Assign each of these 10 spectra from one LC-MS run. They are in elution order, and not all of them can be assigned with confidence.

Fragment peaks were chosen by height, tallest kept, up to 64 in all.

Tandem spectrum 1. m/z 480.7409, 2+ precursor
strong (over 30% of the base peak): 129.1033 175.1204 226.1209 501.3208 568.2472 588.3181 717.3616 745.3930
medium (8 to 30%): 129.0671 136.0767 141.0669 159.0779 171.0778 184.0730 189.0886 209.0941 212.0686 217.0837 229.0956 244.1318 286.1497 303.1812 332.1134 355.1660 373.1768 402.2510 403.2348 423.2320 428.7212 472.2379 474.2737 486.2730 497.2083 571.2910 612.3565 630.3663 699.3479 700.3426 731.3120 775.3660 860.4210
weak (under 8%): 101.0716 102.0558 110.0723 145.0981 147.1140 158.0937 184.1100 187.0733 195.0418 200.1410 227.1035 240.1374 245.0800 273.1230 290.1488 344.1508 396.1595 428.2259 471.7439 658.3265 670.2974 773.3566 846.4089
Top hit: TAAEVEGQR
Posterior probability: 25%
Alternatives: TAAVEEGQR [25%]
These differ by one swap of neighbours.
Fragment matches for the first candidate:
101.0716  immonium Q
102.0558  immonium E
145.0981  a_2
158.0937  y_1-NH3
175.1204  y_1
226.1209  b_3-H2O
244.1318  b_3
303.1812  y_2
355.1660  b_4-H2O
373.1768  b_4
471.7439  parent-H2O^2
571.2910  y_5-NH3
588.3181  y_5
699.3479  y_6-H2O
717.3616  y_6

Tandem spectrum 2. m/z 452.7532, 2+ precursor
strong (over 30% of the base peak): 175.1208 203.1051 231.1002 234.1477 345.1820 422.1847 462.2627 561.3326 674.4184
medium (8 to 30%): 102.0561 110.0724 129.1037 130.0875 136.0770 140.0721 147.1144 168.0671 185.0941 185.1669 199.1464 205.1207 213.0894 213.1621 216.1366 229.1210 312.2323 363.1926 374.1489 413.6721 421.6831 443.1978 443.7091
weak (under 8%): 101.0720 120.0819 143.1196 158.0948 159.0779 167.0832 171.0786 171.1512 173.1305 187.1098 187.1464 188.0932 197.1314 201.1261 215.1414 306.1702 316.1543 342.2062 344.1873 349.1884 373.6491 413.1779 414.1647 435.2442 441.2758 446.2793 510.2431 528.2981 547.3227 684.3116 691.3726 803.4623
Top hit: TEIVVESK
Posterior probability: 99%
Theoretical neutral mass: 903.4913 Da
Precursor error: +0.6 ppm
Explained intensity: 60%
Backbone bonds with an ion: 7 of 7
Fragment matches:
102.0561  immonium E
129.1037  y_1-H2O
130.0875  y_1-NH3
147.1144  y_1
171.1512  int. VV-CO
185.1669  int. IV-CO
199.1464  int. VV
201.1261  int. VE-CO
203.1051  a_2
213.0894  b_2-H2O
213.1621  int. IV
216.1366  y_2-H2O
229.1210  int. VE
231.1002  b_2
234.1477  y_2
312.2323  int. IVV
316.1543  int. VES
342.2062  int. EIV
344.1873  b_3
345.1820  y_3-H2O
363.1926  y_3
441.2758  int. EIVV
462.2627  y_4
561.3326  y_5
674.4184  y_6
803.4623  y_7

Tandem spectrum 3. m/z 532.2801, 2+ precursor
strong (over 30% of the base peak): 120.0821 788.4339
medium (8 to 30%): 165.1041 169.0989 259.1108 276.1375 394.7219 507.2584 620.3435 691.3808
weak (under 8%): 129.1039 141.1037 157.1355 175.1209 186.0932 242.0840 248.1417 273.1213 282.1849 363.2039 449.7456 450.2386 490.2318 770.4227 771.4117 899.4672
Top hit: FQPAIGSTSR
Posterior probability: 99%
Theoretical neutral mass: 1062.5458 Da
Precursor error: -0.2 ppm
Explained intensity: 88%
Backbone bonds with an ion: 7 of 9
Fragment matches:
120.0821  immonium F
141.1037  int. PA-CO
169.0989  int. PA
175.1209  y_1
248.1417  a_2
259.1108  b_2-NH3
276.1375  b_2
282.1849  int. PAI
363.2039  y_3
394.7219  y_8^2
449.7456  y_9-H2O^2
450.2386  y_4
490.2318  y_5-NH3
507.2584  y_5
620.3435  y_6
691.3808  y_7
770.4227  y_8-H2O
771.4117  y_8-NH3
788.4339  y_8
899.4672  y_9-NH3

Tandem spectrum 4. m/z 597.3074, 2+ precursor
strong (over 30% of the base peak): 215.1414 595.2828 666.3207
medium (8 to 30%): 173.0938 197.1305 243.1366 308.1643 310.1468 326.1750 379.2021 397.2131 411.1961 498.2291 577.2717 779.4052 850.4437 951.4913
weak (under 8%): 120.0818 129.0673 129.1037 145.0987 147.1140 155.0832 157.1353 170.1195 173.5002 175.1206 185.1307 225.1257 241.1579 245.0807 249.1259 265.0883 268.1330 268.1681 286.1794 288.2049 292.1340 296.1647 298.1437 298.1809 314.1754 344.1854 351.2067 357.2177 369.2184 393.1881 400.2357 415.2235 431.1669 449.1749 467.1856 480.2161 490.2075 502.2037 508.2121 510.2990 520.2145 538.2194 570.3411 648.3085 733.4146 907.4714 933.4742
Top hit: unidentified

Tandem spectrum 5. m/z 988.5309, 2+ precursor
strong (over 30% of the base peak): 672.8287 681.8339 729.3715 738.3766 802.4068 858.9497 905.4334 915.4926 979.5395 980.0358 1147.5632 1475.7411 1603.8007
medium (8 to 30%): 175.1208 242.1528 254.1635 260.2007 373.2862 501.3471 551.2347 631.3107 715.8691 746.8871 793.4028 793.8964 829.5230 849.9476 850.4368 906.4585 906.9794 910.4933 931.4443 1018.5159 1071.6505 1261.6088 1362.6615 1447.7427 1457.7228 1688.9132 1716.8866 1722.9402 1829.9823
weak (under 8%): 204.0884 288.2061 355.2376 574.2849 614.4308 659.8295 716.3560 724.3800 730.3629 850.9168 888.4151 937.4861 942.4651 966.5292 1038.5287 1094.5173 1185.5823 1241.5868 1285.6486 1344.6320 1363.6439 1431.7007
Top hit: RPPGGPGGGGDLENTLQLIK
Posterior probability: 99%
Theoretical neutral mass: 1975.0487 Da
Precursor error: -0.7 ppm
Explained intensity: 86%
Backbone bonds with an ion: 11 of 19
From protein: Olfactomedin like 3 (OLFML3, H6UWK6)
Fragment matches:
242.1528  int. LQ
254.1635  b_2
260.2007  y_2
355.2376  int. LQL
373.2862  y_3
501.3471  y_4
574.2849  b_13^2
614.4308  y_5
631.3107  b_14^2
672.8287  b_15-H2O^2
681.8339  b_15^2
716.3560  b_9-NH3
729.3715  b_16-H2O^2
738.3766  b_16^2
793.4028  b_17-H2O^2
793.8964  b_17-NH3^2
802.4068  b_17^2
829.5230  y_7
849.9476  b_18-H2O^2
850.4368  b_18-NH3^2
858.9497  b_18^2
888.4151  b_11-NH3
905.4334  b_11
906.9794  b_19-NH3^2
910.4933  y_19^2
915.4926  b_19^2
979.5395  parent-H2O^2
980.0358  parent-NH3^2
1018.5159  b_12
1071.6505  y_9
1147.5632  b_13
1261.6088  b_14
1362.6615  b_15
1447.7427  a_16
1457.7228  b_16-H2O
1475.7411  b_16
1603.8007  b_17
1716.8866  b_18
1722.9402  y_18
1829.9823  b_19

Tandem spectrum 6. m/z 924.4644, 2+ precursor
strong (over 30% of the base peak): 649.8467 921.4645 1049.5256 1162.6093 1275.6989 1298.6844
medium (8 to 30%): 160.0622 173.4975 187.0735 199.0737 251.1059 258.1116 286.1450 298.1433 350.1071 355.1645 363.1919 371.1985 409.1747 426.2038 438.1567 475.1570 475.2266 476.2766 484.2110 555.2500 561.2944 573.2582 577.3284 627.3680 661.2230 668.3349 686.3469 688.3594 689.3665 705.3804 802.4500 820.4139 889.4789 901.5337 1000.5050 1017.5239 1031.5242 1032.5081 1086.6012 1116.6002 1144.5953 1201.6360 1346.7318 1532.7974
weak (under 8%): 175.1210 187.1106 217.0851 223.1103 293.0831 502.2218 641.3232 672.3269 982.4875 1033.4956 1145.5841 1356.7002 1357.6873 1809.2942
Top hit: ESVGEAILQTDQTLSEK
Posterior probability: 99%
Theoretical neutral mass: 1846.9160 Da
Precursor error: -0.9 ppm
Explained intensity: 58%
Backbone bonds with an ion: 12 of 16
Fragment matches:
187.0735  int. GE
187.1106  int. SV
199.0737  b_2-H2O
217.0851  b_2
258.1116  int. GEA
286.1450  int. VGE
298.1433  b_3-H2O
355.1645  b_4-H2O
363.1919  y_3
371.1985  int. GEAI
476.2766  y_4
484.2110  b_5-H2O
502.2218  b_5
555.2500  b_6-H2O
573.2582  b_6
577.3284  y_5
668.3349  b_7-H2O
686.3469  b_7
688.3594  y_6-NH3
705.3804  y_6
820.4139  y_7
921.4645  y_8
1031.5242  y_9-H2O
1032.5081  y_9-NH3
1049.5256  y_9
1144.5953  y_10-H2O
1145.5841  y_10-NH3
1162.6093  y_10
1275.6989  y_11
1346.7318  y_12
1532.7974  y_14

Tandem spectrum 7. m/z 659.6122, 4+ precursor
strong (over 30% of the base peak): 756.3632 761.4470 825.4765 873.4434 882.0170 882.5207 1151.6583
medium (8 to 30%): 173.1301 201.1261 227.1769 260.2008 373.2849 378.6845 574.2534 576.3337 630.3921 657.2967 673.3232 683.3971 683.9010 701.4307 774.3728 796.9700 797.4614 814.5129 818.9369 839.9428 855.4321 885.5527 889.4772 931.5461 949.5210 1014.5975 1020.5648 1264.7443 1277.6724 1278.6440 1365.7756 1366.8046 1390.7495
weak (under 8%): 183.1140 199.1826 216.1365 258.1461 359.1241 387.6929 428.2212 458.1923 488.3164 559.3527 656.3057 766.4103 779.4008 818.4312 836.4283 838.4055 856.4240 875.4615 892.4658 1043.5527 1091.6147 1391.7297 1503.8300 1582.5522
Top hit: SKDDQVTVIGAGVTLHEALAAADLLK
Posterior probability: 99%
Theoretical neutral mass: 2634.4228 Da
Precursor error: -1.2 ppm
Explained intensity: 80%
Backbone bonds with an ion: 20 of 25
Fragment matches:
173.1301  int. VT-CO
183.1140  int. VT-H2O
199.1826  int. LL-CO
201.1261  int. VT
216.1365  b_2
227.1769  int. LL
258.1461  int. GVT
260.2008  y_2
359.1241  int. DDQ
373.2849  y_3
378.6845  b_7-H2O^2
387.6929  b_7^2
428.2212  b_8-H2O^2
458.1923  int. DDQV
488.3164  y_4
559.3527  y_5
574.2534  b_5
576.3337  y_11^2
630.3921  y_6
656.3057  b_6-NH3
673.3232  b_6
683.3971  y_13^2
683.9010  y_13^2 13C
701.4307  y_7
756.3632  b_7-H2O
761.4470  y_15^2
774.3728  b_7
796.9700  y_16^2
814.5129  y_8
825.4765  y_17^2
855.4321  b_8-H2O
856.4240  b_8-NH3
873.4434  b_8
882.0170  y_18^2
882.5207  y_18^2 13C
885.5527  y_9
931.5461  y_19^2
1014.5975  y_10
1043.5527  b_10
1151.6583  y_11
1264.7443  y_12
1365.7756  y_13

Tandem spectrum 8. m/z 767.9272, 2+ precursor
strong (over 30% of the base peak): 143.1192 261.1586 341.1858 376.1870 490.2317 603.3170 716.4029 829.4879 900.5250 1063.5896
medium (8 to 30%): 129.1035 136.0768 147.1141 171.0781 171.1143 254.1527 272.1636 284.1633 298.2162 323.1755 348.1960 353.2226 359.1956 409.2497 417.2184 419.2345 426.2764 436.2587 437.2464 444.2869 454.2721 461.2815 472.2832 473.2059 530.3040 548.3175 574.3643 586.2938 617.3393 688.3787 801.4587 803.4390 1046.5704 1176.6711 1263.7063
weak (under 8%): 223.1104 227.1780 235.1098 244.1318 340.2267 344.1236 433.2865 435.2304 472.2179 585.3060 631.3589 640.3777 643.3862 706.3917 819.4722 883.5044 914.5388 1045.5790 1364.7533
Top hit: EKTLPFQSLESKK
Posterior probability: 60%
Fragment matches:
129.1035  y_1-H2O
147.1141  y_1
341.1858  b_3-H2O
359.1956  b_3
444.2869  a_4
454.2721  b_4-H2O
472.2832  b_4
716.4029  b_6
801.4587  y_7-H2O
819.4722  y_7
1045.5790  y_9-H2O
1046.5704  y_9-NH3
1063.5896  y_9
1176.6711  y_10

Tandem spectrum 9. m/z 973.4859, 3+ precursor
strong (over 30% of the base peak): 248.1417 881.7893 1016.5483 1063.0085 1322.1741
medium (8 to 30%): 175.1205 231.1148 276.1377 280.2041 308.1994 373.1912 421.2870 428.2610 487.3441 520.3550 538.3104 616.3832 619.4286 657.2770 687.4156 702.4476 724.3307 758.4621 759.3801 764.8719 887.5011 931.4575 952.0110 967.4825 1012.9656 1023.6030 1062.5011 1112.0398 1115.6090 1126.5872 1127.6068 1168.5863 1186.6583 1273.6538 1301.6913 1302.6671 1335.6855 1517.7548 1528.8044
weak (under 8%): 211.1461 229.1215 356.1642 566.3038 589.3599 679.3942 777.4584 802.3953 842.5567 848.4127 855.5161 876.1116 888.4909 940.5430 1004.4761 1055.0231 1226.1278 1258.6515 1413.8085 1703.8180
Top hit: QYPPILVVM[Oxidation]ASADSEDAVEEAAEALRK
Posterior probability: 90%
Theoretical neutral mass: 2917.4379 Da
Precursor error: -0.7 ppm
Explained intensity: 29%
Backbone bonds with an ion: 12 of 26
Fragment matches:
308.1994  int. PPI
421.2870  int. PPIL
487.3441  y_4
520.3550  int. PPILV
616.3832  y_5
687.4156  y_6
758.4621  y_7
759.3801  y_14^2
887.5011  y_8
931.4575  y_18^2
967.4825  parent-H2O^3
1016.5483  y_9
1115.6090  y_10
1186.6583  y_11
1301.6913  y_12
1517.7548  y_14
1703.8180  y_16

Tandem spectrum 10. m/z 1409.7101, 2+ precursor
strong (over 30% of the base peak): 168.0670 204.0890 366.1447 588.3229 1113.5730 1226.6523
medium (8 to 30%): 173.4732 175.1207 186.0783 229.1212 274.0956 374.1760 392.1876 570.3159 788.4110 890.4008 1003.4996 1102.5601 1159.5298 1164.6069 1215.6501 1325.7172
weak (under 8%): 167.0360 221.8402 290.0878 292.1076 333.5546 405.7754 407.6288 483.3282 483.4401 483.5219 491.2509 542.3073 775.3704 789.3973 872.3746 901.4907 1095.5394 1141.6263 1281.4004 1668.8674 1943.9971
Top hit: EVYVPSSIFQDDLVIPDIAEPGTWK
Posterior probability: 90%
Theoretical neutral mass: 2817.4113 Da
Precursor error: -2.0 ppm
Explained intensity: 49%
Backbone bonds with an ion: 11 of 24
Fragment matches:
229.1212  b_2
374.1760  b_3-H2O
392.1876  b_3
491.2509  b_4
570.3159  y_5-H2O
588.3229  y_5
788.4110  y_7
901.4907  y_8
1113.5730  y_10
1164.6069  y_21^2
1226.6523  y_11
1325.7172  y_12
1668.8674  y_15
1943.9971  y_17

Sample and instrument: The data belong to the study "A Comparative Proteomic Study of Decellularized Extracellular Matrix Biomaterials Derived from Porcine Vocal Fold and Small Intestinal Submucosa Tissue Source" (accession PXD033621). Source organism: Sus scrofa. Vocal fold dECM made by NaCl lysis, nuclease and isopropanol washes, then cryomilling. Lysates run as a single stacking gel band, reduced with DTT, alkylated with iodoacetic acid, trypsin digested. Nano-LC C18 3 h gradient, Orbitrap Fusion, HCD top speed. Protein cleavage by trypsin. MS used: Orbitrap Fusion.